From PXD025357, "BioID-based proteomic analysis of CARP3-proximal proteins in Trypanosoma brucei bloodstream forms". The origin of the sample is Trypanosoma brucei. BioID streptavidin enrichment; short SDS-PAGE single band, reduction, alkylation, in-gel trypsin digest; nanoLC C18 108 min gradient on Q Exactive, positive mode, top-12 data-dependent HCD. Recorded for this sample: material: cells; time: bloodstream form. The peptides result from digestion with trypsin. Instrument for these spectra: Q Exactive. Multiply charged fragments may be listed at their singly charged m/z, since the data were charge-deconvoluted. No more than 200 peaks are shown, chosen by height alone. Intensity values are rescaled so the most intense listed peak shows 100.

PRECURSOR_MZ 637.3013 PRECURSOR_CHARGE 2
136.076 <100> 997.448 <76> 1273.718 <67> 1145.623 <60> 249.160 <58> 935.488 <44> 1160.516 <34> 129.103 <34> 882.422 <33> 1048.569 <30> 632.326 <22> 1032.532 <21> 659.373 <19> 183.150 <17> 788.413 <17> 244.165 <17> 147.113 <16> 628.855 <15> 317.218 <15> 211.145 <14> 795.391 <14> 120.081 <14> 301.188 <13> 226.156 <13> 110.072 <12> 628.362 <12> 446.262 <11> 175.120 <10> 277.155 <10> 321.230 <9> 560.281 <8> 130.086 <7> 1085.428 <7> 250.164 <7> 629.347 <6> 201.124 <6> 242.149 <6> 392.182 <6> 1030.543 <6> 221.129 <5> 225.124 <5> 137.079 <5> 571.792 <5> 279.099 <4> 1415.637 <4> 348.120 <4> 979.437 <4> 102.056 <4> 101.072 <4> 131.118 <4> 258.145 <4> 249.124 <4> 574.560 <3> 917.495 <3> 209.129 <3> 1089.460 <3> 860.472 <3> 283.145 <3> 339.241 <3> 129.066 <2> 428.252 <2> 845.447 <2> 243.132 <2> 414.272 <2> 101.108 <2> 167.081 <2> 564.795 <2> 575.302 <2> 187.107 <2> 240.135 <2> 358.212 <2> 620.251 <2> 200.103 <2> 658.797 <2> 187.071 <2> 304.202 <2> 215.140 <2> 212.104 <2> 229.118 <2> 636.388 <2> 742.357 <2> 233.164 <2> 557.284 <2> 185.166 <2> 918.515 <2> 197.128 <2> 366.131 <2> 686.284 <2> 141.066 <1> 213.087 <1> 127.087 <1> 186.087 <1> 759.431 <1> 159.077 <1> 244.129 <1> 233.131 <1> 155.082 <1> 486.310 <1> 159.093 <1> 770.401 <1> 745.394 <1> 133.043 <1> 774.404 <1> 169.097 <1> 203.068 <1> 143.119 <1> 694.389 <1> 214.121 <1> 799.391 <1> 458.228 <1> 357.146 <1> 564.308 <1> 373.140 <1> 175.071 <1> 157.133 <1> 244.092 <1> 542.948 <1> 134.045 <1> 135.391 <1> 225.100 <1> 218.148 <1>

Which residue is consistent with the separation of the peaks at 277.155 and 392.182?
Taking the difference yields 115.027, in agreement with aspartate (D), residue mass 115.027.

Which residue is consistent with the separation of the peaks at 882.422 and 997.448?
The difference is 115.026, which corresponds to aspartate (D), residue mass 115.027.

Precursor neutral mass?
1272.588 Da, i.e. (m/z − 1.00728) × 2.

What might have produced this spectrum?
IYDSYGEEGLK 0.99

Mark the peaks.
101.108  immonium K
102.056  immonium E
129.103  y1-H2O
130.086  y1-NH3
136.076  immonium Y
137.079  immonium Y 13C
147.113  y1
159.077  int(GE-CO)
175.071  int(DS-CO)
187.071  int(GE)
203.068  int(DS)
249.160  a2
250.164  a2 13C
277.155  b2
279.099  int(YD)
317.218  y3
348.120  int(YDS-H2O)
366.131  int(YDS)
392.182  b3
428.252  y4-H2O
446.262  y4
575.302  y5
632.326  y6
795.391  y7
882.422  y8
979.437  y9-H2O
997.448  y9
1160.516  y10